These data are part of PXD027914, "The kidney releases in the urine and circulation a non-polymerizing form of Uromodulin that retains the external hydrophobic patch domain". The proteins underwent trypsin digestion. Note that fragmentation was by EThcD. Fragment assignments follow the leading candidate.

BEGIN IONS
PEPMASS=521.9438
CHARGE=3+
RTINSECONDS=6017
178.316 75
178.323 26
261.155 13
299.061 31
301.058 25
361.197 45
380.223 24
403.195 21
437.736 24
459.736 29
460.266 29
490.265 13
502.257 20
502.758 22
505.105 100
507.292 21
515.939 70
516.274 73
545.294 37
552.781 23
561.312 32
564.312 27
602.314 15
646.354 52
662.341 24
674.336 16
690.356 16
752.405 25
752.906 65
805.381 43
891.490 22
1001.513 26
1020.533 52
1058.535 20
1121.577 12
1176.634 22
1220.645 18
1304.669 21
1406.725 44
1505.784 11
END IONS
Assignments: {"516.274": "parent-H2O(3+) isotope", "515.939": "parent-H2O(3+)", "646.354": "b6", "1020.533": "c9", "361.197": "y2", "1406.725": "c12", "805.381": "y6", "545.294": "z4", "561.312": "y4", "460.266": "y3", "459.736": "y7(2+)", "564.312": "c5", "1001.513": "z8", "380.223": "b7(2+)", "437.736": "b8(2+)", "552.781": "b10(2+)", "502.758": "b9(2+) isotope", "891.490": "c8", "507.292": "c4", "403.195": "y6(2+)", "1304.669": "z11", "1058.535": "z9", "502.257": "b9(2+)", "1220.645": "c11", "690.356": "y5", "674.336": "z5", "602.314": "b11(2+)", "490.265": "b4", "261.155": "c2", "1121.577": "c10"}
First choice: DKFVGVIDETVWR
Probability correct: 0.99
Not ruled out: -
Modified residues: none | Elemental formula: C72H110N18O21 | Calculated mass: 1562.8093 Da | Backbone bonds with an ion: 10 of 12 | Neutral mass: 1562.810 Da | Order not fixed by the main ion series: D1-K2, F3-V4